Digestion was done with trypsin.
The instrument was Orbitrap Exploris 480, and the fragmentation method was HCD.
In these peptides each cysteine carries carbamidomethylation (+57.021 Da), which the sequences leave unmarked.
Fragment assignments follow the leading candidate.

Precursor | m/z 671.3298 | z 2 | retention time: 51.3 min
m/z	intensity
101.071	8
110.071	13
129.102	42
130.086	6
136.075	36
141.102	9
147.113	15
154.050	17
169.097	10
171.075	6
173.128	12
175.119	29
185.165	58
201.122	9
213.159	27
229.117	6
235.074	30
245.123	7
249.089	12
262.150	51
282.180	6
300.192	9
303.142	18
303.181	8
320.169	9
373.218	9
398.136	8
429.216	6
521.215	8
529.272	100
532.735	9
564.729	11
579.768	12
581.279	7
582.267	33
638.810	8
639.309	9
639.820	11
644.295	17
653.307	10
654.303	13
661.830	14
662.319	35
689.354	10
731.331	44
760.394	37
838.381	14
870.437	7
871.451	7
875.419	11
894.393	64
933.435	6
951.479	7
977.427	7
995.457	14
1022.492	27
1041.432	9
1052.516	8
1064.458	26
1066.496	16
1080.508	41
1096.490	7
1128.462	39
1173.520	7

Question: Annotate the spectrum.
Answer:
| m/z | ion |
|---|---|
| 175.119 | y1 +R |
| 262.150 | y2 +S |
| 689.354 | y6 |
| 760.394 | y7 +A |
| 875.419 | y8 +D |
| 1022.492 | y9 +F |
| 320.169 | b2 +YR |
| 582.267 | b4 +FD |
| 653.307 | b5 +A |
| 838.381 | b7 +GQ |
| 951.479 | b8 +L |
| 1080.508 | b9 +E |
| 245.123 | y2-17 |
| 581.279 | y10-17(2+) |
| 303.142 | b2-17 |
| 1052.516 | a9 |
| 662.319 | precursor-18(2+) |
| 101.071 | immonium Q |
| 136.075 | immonium Y |

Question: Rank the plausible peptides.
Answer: YRFDAGQLESR
Estimated probability: 0.99
Probable co-eluting peptide: VLSM(ox)YSDPEQR (2+), giving b2 213.159, b3 300.192, y4 529.272, y5 644.295, y6 731.331, y7 894.393, y8 1041.432, y9 1128.462